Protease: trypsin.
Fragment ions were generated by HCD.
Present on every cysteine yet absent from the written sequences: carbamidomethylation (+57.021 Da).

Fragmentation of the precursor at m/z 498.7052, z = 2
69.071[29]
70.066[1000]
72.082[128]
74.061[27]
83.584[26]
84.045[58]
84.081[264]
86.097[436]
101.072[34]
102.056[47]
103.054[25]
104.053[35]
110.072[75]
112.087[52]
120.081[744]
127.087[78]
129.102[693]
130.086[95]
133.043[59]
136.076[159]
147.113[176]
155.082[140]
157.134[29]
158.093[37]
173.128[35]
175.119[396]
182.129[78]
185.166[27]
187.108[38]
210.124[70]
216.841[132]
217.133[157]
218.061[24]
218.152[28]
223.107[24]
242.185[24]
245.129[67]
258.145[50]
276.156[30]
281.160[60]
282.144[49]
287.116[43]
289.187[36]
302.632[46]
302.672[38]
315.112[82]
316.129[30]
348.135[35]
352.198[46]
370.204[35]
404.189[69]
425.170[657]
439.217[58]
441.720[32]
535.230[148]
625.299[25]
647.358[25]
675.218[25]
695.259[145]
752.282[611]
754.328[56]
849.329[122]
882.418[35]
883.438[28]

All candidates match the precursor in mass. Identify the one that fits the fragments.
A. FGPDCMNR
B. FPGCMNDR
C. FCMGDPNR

Which one? B, FPGCMNDR.

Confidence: secure, 99%
Peak identities:
70.066	Imm-P
104.053	Imm-M
112.087	Imm-R-NH3
120.081	Imm-F
127.087	internal PG-CO
133.043	Imm-C(cam)
155.082	internal PG
158.093	y1-NH3
175.119	y1
217.133	a2
218.061	internal GC
245.129	b2
315.112	internal PGC
348.135	y5++
404.189	y3
425.170	y7++
535.230	y4
675.218	internal PGCMND
695.259	y5
752.282	y6
849.329	y7